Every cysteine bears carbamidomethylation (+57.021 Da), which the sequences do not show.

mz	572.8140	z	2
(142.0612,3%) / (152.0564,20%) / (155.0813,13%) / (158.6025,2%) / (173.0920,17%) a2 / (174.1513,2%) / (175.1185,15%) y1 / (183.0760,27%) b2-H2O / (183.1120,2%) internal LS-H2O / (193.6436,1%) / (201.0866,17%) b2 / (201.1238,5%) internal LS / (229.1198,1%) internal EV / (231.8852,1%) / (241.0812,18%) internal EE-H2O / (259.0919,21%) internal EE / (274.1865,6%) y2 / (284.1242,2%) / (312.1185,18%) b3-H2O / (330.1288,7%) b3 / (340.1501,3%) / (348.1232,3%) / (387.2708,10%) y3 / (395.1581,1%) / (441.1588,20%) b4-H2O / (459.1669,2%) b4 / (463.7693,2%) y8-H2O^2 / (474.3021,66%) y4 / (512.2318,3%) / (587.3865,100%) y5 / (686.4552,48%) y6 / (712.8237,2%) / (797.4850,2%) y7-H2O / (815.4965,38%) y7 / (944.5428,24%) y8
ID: EAEEVLSIVR
Conf.: very strong
Other possibilities: none close
Mods: none
Molecular formula: C49H85N13O18
Intensity explained: 89%
Bond coverage: 8 of 9
Protein match: Laminin subunit beta-1 (lam-1, O44565)
Protein positions: 1464-1473
Organism: Caenorhabditis elegans
Neutral mass: 1143.613 Da
Order not fixed by the main ion series: E1-A2

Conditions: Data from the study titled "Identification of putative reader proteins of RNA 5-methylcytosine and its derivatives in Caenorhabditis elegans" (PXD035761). Species of origin: Caenorhabditis elegans. Sample details: material: whole worm lysate, RNA bait pulldown; time: gravid adult; medium: NGM plates with E. coli HB101. Proteolysis: trypsin. The instrument used was Q Exactive. The peak lists were processed by MaxQuant, which moves fragments of known charge to their 1+ m/z.